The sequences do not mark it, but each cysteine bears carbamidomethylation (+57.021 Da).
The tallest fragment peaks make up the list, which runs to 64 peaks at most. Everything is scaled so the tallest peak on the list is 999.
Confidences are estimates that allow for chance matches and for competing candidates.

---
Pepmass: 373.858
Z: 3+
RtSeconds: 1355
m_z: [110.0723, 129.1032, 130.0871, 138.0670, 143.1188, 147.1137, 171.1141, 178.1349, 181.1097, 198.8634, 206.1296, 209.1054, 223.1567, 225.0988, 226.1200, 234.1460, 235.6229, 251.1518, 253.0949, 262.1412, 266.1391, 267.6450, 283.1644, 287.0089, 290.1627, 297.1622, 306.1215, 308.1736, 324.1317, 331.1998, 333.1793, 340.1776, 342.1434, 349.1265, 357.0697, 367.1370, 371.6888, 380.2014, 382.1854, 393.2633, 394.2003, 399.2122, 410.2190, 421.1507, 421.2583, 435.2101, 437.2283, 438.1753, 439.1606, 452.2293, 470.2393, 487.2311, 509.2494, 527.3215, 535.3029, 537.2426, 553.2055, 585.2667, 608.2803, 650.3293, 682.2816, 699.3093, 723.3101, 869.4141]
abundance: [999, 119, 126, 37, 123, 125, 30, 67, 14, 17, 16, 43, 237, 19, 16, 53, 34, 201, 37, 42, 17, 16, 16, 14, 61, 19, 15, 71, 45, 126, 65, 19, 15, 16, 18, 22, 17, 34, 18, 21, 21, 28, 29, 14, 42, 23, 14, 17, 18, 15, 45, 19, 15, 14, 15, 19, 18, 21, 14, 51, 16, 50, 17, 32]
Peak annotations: 147.1137 (y1+ +K), 262.1412 (y2+ +D), 333.1793 (y3+ +A), 470.2393 (y4+ +H), 235.6229 (y4++), 585.2667 (y5+ +D), 699.3093 (y6+ +N), 869.4141 (y8+ +GL), 435.2101 (y8++), 251.1518 (b2+ +HL), 308.1736 (b3+ +G), 421.2583 (b4+ +L), 535.3029 (b5+ +N), 650.3293 (b6+ +D), 394.2003 (b7++ +H), 487.2311 (b9++ +AD), 129.1032 (y1-H2O+), 130.0871 (y1-NH3+), 452.2293 (y4-H2O+), 682.2816 (y6-NH3+), 290.1627 (b3-H2O+), 223.1567 (a2+), 393.2633 (a4+), 143.1188 (LG-CO internal), 171.1141 (LG internal), 181.1097 (HA-CO internal), 209.1054 (HA internal), 225.0988 (DH-CO internal), 253.0949 (DH internal), 324.1317 (DHA internal), 367.1370 (NDH internal), 438.1753 (NDHA internal), 439.1606 (DHAD internal), 110.0723 (imm. H)
Putative IDs:
1. HLGLNDHADK: 99%
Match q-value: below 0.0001
Taxon: Candida albicans
Observed mass: 1118.552 Da
Residues whose order the peaks leave open: H1-L2

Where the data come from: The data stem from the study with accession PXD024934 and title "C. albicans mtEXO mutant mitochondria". Origin (species): Candida albicans. Experimental condition: material: isolated mitochondria; extract: FASP trypsin digest. Protease: trypsin. MS2 spectra: HCD, acquired on LTQ Orbitrap Elite.